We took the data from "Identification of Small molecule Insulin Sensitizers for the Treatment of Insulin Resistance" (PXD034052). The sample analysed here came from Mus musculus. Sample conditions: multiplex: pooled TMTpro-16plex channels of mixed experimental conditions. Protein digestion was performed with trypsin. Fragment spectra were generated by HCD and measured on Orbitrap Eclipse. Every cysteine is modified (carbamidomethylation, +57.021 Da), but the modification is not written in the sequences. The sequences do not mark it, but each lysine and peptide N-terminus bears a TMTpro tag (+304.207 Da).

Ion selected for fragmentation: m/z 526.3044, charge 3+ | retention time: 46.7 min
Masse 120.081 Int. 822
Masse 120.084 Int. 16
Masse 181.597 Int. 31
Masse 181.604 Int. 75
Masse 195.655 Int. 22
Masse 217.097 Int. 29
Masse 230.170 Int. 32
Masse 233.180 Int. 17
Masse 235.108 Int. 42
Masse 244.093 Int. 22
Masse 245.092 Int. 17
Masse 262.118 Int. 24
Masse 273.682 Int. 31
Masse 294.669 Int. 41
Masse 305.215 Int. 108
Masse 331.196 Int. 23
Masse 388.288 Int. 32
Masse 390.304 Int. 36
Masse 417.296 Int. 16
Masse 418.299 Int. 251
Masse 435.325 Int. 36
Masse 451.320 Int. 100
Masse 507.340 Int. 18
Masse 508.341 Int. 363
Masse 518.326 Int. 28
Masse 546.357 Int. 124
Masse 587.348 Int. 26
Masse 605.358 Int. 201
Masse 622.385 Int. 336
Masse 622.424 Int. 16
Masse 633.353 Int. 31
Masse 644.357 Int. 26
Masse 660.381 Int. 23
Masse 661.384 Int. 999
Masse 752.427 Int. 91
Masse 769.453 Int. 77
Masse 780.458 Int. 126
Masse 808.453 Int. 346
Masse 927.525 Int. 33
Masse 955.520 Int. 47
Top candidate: LQDFFNGK 99%
Chemical formula: C61[13C]14H115N13[15N]4O19 | Share of listed intensity explained: 87% | Bond coverage: 7 of 7 | Neutral mass: 1575.891 Da | Termini: one end was not made by the enzyme | Residues whose order the peaks leave open: none
Identified fragments:
| m/z | ion |
|---|---|
| 451.320 | y1 |
| 508.341 | y2 |
| 622.385 | y3 |
| 769.453 | y4 |
| 418.299 | b1 |
| 546.357 | b2 |
| 661.384 | b3 |
| 808.453 | b4 |
| 955.520 | b5 |
| 605.358 | y3-NH3 |
| 752.427 | y4-NH3 |
| 644.357 | b3-NH3 |
| 390.304 | a1 |
| 780.458 | a4 |
| 927.525 | a5 |
| 244.093 | int. QD |
| 262.118 | int. FN |
| 120.081 | imm(F) |
| 305.215 | tag ion |